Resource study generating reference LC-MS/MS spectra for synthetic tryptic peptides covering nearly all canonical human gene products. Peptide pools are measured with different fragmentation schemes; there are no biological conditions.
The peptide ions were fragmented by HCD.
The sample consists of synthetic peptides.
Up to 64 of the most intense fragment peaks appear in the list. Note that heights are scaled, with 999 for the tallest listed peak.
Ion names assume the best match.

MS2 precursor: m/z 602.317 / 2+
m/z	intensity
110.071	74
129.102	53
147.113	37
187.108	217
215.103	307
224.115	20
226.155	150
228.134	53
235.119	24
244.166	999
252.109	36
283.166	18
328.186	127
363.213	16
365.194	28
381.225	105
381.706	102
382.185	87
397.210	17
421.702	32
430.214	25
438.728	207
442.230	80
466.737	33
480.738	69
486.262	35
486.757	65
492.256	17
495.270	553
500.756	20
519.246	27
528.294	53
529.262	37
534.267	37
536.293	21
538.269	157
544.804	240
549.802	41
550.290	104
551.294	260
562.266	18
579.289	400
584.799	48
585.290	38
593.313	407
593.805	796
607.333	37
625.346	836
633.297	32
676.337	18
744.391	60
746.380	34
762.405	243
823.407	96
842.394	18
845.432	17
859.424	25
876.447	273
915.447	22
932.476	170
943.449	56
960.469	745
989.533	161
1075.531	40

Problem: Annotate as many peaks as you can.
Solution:
mz,ion
147.113,y1 +K
244.166,y2 +P
381.225,y3 +H
528.294,y4 +F
625.346,y5 +P
762.405,y6 +H
381.706,y6²⁺
876.447,y7 +N
438.728,y7²⁺
989.533,y8 +L
495.270,y8²⁺
544.804,y9²⁺ +V
215.103,b2 +DV
328.186,b3 +L
442.230,b4 +N
579.289,b5 +H
676.337,b6 +P
823.407,b7 +F
960.469,b8 +H
480.738,b8²⁺
529.262,b9²⁺ +P
129.102,y1-H2O
226.155,y2-H2O
363.213,y3-H2O
859.424,y7-NH3
430.214,y7-NH3²⁺
486.757,y8-NH3²⁺
536.293,y9-NH3²⁺
562.266,b5-NH3
943.449,b8-NH3
187.108,a2
551.294,a5
932.476,a8
593.313,parent-H2O²⁺
593.805,parent-NH3²⁺
224.115,int NH-CO
228.134,int LN
235.119,int HP
252.109,int NH
365.194,int LNH
382.185,int HPF
519.246,int HPFH
110.071,imm H

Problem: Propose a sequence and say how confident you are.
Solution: DVLNHPFHPK
Match probability: 99%
Not ruled out: none found

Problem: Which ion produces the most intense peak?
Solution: m/z: 244.166 | Ion: y2 | Description: the last 2 residues (PK), charge 1+

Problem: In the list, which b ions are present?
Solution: b2, b3, b4, b5, b6, b7, b8 and b9.

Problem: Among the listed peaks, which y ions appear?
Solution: y1, y2, y3, y4, y5, y6, y7, y8 and y9.